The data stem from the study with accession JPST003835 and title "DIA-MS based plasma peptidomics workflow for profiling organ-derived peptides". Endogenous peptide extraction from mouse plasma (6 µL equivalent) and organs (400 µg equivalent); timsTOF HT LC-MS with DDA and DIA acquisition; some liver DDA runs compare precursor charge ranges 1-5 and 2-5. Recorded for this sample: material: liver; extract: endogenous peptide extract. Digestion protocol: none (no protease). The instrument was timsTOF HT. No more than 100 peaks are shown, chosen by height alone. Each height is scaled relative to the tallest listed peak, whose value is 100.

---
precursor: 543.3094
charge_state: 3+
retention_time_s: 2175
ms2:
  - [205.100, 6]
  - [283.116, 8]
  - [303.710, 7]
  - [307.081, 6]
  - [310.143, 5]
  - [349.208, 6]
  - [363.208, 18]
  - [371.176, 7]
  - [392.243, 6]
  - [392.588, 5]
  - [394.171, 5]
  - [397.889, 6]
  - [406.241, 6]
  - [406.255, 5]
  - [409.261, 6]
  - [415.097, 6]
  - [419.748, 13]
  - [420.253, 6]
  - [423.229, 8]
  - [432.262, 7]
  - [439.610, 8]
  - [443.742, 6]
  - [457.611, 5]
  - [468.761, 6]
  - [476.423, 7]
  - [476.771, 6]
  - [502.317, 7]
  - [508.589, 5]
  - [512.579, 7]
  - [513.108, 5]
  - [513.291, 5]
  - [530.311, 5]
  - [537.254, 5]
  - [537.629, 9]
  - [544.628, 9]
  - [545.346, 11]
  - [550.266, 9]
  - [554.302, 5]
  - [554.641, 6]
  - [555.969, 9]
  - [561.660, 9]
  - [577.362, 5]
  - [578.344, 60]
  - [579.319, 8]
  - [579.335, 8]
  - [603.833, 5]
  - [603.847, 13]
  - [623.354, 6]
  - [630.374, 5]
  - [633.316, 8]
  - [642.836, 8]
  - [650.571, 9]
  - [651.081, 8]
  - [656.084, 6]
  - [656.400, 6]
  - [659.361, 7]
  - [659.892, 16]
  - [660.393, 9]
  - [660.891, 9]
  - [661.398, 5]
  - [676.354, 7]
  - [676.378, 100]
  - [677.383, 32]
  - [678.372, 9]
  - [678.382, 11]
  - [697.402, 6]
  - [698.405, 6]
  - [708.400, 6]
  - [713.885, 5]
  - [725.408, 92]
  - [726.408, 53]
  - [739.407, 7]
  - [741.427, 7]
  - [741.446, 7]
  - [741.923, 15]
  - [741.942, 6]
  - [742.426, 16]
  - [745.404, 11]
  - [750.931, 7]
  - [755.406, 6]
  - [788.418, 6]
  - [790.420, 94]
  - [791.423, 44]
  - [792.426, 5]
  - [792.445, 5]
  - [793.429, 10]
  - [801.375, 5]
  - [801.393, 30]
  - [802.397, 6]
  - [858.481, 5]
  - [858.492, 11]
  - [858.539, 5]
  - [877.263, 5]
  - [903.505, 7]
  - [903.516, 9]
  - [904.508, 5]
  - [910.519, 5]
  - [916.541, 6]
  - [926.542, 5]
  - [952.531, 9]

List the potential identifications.
GRPPLGFLNPRLYQ, secure

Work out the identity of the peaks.
- 310.143: y(2)+
- 363.208: b(7)++
- 419.748: b(8)++
- 420.253: b(8)++ 13C
- 423.229: y(3)+
- 443.742: y(7)-NH3++
- 476.771: b(9)++
- 530.311: internal-PRLY
- 537.629: parent-NH3+++
- 554.302: y(9)++
- 578.344: b(6)+
- 579.319: y(4)+
- 659.361: y(11)++
- 659.892: b(12)++
- 660.393: b(12)++ 13C
- 660.891: b(12)++ 13C2
- 661.398: b(12)++ 13C3
- 676.378: y(5)+
- 677.383: y(5)+ 13C
- 678.382: y(5)+ 13C2
- 725.408: b(7)+
- 726.408: b(7)+ 13C
- 741.427: b(13)++
- 790.420: y(6)+
- 791.423: y(6)+ 13C
- 792.426: y(6)+ 13C2
- 903.505: y(7)+
- 904.508: y(7)+ 13C
- 952.531: b(9)+

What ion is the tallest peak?
Ion y(5)+ is the peak at m/z 676.378: the last 5 residues (PRLYQ), charge 1+.